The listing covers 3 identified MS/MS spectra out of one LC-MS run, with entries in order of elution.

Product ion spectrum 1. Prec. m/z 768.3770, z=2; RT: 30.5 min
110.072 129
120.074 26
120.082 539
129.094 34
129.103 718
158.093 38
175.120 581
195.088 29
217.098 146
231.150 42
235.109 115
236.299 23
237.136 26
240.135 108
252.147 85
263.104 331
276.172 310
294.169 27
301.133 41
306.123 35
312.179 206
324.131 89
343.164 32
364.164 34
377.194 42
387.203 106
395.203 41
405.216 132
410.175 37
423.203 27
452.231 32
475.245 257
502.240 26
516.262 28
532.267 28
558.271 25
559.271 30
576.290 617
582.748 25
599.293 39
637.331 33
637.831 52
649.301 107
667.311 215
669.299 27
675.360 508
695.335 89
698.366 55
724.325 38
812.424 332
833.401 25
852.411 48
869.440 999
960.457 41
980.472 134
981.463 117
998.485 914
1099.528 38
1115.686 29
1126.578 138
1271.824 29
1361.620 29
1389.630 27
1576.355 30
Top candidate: FDFKEGHVTYHR - near certain, 99%
Taxon: Homo sapiens
Neutral mass: 1534.739 Da
Assigned peaks: imm. H (110.072) | imm. F (120.082) | y1-NH3 (158.093) | y1 (175.120) | internal GH (195.088) | a2 (235.109) | internal HV (237.136) | b2 (263.104) | internal FK (276.172) | y2-H2O (294.169) | internal YH (301.133) | internal EGH-H2O (306.123) | y2 (312.179) | internal EGH (324.131) | internal FKE-H2O (387.203) | internal GHVT (395.203) | internal FKE (405.216) | b3 (410.175) | internal EGHV (423.203) | y3 (475.245) | y4-NH3 (559.271) | y4 (576.290) | y10 2+ (637.331) | y10 2+ iso1 (637.831) | b5-H2O (649.301) | b5 (667.311) | y5 (675.360) | b6 (724.325) | y6 (812.424) | y7-NH3 (852.411) | y7 (869.440) | b8 (960.457) | y8-H2O (980.472) | y8-NH3 (981.463) | y8 (998.485) | y9 (1126.578) | b11 (1361.620)

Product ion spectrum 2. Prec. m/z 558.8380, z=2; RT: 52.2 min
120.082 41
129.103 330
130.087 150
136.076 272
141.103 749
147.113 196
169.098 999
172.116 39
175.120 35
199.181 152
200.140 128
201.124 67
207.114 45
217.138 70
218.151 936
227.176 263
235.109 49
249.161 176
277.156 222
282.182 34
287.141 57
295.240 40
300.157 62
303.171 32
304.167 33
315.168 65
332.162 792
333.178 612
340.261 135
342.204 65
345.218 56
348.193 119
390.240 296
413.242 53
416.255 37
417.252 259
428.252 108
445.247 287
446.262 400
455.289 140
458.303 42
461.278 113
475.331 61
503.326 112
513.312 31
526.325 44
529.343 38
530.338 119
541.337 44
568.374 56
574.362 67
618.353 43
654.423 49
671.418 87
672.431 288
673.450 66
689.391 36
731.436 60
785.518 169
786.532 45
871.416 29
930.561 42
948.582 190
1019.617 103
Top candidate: PAYLLILN(+0.98)AK - near certain, 99%
Taxon: Homo sapiens
Neutral mass: 1115.661 Da
Assigned peaks: y1-H2O (129.103) | y1-NH3 (130.087) | imm. Y (136.076) | a2 (141.103) | y1 (147.113) | b2 (169.098) | internal LL-CO (199.181) | y2-H2O (200.140) | y2-NH3 (201.124) | internal AY-CO (207.114) | y2 (218.151) | internal LL (227.176) | internal AY (235.109) | internal YL-CO (249.161) | internal YL (277.156) | internal LN(+0.98)A (300.157) | a3 (304.167) | y3-H2O (315.168) | b3 (332.162) | y3 (333.178) | internal LLI (340.261) | internal ILN(+0.98) (342.204) | internal AYL (348.193) | internal YLL (390.240) | internal ILN(+0.98)A (413.242) | a4 (417.252) | y4-H2O (428.252) | b4 (445.247) | y4 (446.262) | internal LILN(+0.98) (455.289) | internal AYLL (461.278) | internal YLLI (503.326) | b6 (671.418) | y6 (672.431) | y7 (785.518) | y8 (948.582) | y9 (1019.617)

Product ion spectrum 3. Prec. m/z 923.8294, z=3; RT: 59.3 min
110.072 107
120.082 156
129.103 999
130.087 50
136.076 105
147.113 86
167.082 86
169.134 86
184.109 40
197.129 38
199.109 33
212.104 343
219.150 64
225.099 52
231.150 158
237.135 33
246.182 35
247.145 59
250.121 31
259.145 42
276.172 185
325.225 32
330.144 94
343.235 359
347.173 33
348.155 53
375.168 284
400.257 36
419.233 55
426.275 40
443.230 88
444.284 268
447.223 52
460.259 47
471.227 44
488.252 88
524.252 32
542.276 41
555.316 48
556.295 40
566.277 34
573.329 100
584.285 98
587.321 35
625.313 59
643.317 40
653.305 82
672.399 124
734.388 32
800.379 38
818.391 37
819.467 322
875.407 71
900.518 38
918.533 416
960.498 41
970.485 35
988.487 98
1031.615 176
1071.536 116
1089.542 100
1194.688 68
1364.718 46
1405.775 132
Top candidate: FKPSYVHSFGLTPNYIVFVETPVK - near certain, 99%
Taxon: Homo sapiens
Neutral mass: 2768.466 Da
Assigned peaks: imm. H (110.072) | imm. F (120.082) | y1-H2O (129.103) | y1-NH3 (130.087) | imm. Y (136.076) | y1 (147.113) | internal PV-CO (169.134) | internal PN-CO (184.109) | internal PV (197.129) | internal TP (199.109) | internal PN (212.104) | internal VF-CO (219.150) | internal HS (225.099) | internal VH (237.135) | y2 (246.182) | internal VF (247.145) | b2-NH3 (259.145) | b2 (276.172) | y3-H2O (325.225) | y3 (343.235) | internal PSY (348.155) | internal PNY (375.168) | internal FGLT (419.233) | y4-H2O (426.275) | b4-NH3 (443.230) | y4 (444.284) | internal PSYV (447.223) | b4 (460.259) | internal PNYI (488.252) | y5-H2O (555.316) | y5-NH3 (556.295) | y5 (573.329) | internal PSYVH (584.285) | internal PNYIV (587.321) | y6 (672.399) | internal PNYIVF (734.388) | y7 (819.467) | y8-H2O (900.518) | y8 (918.533) | y9 (1031.615) | y10 (1194.688) | b12 (1364.718) | y12 (1405.775)

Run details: The material is from Homo sapiens. Proteins were proteolysed with trypsin. How were the ions fragmented? By HCD.